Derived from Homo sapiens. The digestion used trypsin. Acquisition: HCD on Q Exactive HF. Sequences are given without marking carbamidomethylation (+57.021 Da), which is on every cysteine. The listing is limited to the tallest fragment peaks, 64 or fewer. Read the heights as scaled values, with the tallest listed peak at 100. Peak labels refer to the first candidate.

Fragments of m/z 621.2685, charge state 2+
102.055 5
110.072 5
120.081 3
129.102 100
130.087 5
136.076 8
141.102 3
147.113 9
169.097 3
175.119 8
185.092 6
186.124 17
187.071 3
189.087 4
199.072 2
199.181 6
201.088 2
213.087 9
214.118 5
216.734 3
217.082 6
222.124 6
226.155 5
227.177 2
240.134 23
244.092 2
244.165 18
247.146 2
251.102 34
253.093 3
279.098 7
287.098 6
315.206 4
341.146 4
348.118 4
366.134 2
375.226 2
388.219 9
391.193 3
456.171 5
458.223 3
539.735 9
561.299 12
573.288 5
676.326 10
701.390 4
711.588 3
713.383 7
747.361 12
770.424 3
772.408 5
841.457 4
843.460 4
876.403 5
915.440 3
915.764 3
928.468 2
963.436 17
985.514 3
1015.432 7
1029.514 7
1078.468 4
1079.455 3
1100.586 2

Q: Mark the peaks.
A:
251.102 → a2
963.436 → y9
561.299 → y5
747.361 → y7
676.326 → y6
175.119 → y1
136.076 → imm. Y
279.098 → b2
876.403 → y8
102.055 → imm. E
348.118 → b3-H2O
391.193 → y3
244.092 → int ADG
366.134 → b3

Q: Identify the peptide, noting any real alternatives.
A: DYSEADGLSER - almost certain
Another precursor seems to contribute: NVTNTPIDPSGK (2+), giving y1 147.113, b2 214.118, y4 388.219, y7 713.383, y9 928.468, y10 1029.514